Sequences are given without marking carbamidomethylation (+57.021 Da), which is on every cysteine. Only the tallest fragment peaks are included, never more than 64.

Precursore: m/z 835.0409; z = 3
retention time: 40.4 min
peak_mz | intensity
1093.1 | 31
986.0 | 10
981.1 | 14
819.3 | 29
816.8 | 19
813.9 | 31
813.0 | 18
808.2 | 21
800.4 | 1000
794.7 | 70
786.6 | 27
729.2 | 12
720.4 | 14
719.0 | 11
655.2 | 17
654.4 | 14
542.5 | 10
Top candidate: AAPGQHGVWTSTESLSSSNSDDNR - 60%
Annotated peaks: {"800.4": "y15^2"}

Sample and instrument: Proteins were proteolysed with trypsin. Fragment masses are of low resolution, good to about 0.5 m/z.